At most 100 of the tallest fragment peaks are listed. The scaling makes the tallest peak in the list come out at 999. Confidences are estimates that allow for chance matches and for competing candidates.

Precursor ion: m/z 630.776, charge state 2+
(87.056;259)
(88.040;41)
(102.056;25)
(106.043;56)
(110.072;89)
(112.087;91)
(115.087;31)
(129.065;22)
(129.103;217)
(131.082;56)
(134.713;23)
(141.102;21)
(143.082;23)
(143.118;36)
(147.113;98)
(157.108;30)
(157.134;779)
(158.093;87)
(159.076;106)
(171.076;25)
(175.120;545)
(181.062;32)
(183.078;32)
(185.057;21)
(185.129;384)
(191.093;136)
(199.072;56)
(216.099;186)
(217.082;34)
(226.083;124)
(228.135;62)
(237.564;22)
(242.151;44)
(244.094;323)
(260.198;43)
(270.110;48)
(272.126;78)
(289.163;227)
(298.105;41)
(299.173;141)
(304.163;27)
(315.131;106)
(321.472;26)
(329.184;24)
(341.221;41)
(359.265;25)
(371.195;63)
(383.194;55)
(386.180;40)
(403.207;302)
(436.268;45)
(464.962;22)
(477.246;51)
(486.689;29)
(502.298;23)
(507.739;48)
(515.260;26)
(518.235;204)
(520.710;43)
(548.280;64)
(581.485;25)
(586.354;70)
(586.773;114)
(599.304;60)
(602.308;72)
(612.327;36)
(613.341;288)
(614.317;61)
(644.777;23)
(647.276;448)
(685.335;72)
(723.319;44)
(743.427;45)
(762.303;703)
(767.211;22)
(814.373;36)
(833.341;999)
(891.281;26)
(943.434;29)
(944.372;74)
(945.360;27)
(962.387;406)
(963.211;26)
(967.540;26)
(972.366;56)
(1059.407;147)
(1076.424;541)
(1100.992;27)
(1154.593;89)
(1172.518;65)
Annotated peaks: 833.341 = y7; 157.134 = a2; 762.303 = y6; 175.120 = y1; 1076.424 = y9; 647.276 = y5; 962.387 = y8; 185.129 = b2; 244.094 = int(NE); 403.207 = y3; 87.056 = imm. N; 289.163 = y2; 518.235 = y4; 216.099 = int(NE-CO); 1059.407 = y9-NH3; 299.173 = b3; 226.083 = int(NE-H2O); 315.131 = int(NEA); 112.087 = imm. R-NH3; 158.093 = y1-NH3; 944.372 = y8-H2O; 228.135 = int(LN); 88.040 = imm. D; 386.180 = y3-NH3; 157.108 = y1-H2O; 945.360 = y8-NH3; 102.056 = imm. E
Possible peptides:
  ALNEADEDNNR 99%
Molecular formula: C48H77N17O23 | Backbone bonds with an ion: 9 of 10 | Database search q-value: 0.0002 | Protein: Small ribosomal subunit protein uS9 (rpsI, A0ABY3Z4M7) | Organism: Streptomyces rimosus | Observed mass: 1259.537 Da

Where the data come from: organism=Streptomyces rimosus subsp. rimosus. Sample details: material: cells. Peptides were generated by digestion with trypsin. Instrument | Q Exactive HF. Fragment m/z values are singly charged equivalents where a charge could be assigned, and as recorded otherwise.